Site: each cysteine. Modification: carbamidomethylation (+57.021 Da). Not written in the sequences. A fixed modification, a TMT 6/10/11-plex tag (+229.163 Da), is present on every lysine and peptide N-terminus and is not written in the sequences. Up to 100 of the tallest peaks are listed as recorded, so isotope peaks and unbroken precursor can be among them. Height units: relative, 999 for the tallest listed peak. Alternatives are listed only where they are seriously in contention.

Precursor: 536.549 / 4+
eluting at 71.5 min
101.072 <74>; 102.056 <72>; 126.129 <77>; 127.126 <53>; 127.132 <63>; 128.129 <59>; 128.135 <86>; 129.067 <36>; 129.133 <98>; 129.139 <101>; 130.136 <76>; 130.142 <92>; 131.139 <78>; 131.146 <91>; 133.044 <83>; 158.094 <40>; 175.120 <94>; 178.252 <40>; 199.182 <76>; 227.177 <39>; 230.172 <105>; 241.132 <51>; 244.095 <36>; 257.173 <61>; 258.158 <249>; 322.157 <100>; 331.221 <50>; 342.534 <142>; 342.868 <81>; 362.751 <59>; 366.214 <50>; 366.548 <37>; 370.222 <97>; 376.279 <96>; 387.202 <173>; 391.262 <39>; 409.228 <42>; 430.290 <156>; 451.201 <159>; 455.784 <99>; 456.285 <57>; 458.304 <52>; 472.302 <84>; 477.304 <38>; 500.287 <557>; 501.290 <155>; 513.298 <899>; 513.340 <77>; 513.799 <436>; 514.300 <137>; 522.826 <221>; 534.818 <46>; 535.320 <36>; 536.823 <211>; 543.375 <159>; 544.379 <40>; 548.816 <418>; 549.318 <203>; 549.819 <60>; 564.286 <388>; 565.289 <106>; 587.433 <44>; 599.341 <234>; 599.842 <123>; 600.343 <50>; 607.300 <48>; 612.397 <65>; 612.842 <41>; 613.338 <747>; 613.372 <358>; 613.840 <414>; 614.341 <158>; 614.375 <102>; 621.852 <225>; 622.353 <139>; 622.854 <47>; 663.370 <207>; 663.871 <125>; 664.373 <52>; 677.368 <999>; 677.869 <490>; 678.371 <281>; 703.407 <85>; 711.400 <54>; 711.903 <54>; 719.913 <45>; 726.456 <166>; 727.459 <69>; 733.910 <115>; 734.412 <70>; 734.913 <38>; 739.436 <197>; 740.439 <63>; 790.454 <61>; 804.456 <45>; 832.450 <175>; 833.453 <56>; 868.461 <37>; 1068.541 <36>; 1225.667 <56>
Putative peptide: KHGEDAEQLILEM(ox)R (very strong)
Formula: C86[13C]8H157N23[15N]2O29S
Monoisotopic mass: 2142.1509 Da
Bond coverage: 13 of 13
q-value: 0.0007
Organism: Desulfitobacterium hafniense
Measured neutral mass: 2142.167 Da
Order not fixed by the main ion series: none
Fragment ions:
* 677.368 = y5
* 513.298 = b5^2
* 613.338 = b7^2
* 500.287 = y4-CH4SO
* 513.799 = b5^2+i
* 548.816 = b6^2
* 613.840 = b7^2+i
* 564.286 = y4
* 613.372 = y5-CH4SO
* 678.371 = y5+i
* 258.158 = y2-CH4SO
* 549.318 = b6^2+i
* 387.202 = y3-CH4SO
* 726.456 = y6-CH4SO
* 451.201 = y3
* 614.341 = b7^2+2i
* 501.290 = y4-CH4SO+i
* 342.534 = b5^3
* 514.300 = b5^2+2i
* 733.910 = b9^2
* 565.289 = y4+i
* 230.172 = cleaved tag
* 614.375 = y5-CH4SO+i
* 129.139 = tag reporter
* 322.157 = y2
* 455.784 = b4^2
* 129.133 = tag reporter
* 175.120 = y1
* 130.142 = tag reporter
* 131.146 = tag reporter
* 128.135 = tag reporter
* 342.868 = b5^3+i
* 131.139 = tag reporter
* 126.129 = tag reporter
* 130.136 = tag reporter
* 199.182 = internal LI-CO
* 101.072 = imm Q
* 102.056 = imm E
* 734.412 = b9^2+i
* 727.459 = y6-CH4SO+i
* 127.132 = tag reporter
* 790.454 = y6
* 549.819 = b6^2+2i
* 128.129 = tag reporter
* 362.751 = b2^2
* 456.285 = b4^2+i
* 1225.667 = b7
* 127.126 = tag reporter
* 366.214 = b6^3
* 587.433 = b1
* 409.228 = b7^3
* 158.094 = y1-NH3
* 227.177 = internal LI
* 391.262 = b3^2
* 734.913 = b9^2+2i
* 366.548 = b6^3+i

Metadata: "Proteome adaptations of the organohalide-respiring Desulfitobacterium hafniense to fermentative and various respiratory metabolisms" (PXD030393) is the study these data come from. The origin of the sample is Desulfitobacterium hafniense DCB-2. Sample details: strain: DCB-2; material: cells; extract: OFF-Gel peptide fraction; fraction: 03. The protein sample was treated with trypsin for digestion. MS2 spectra: HCD, acquired on Orbitrap Fusion Lumos.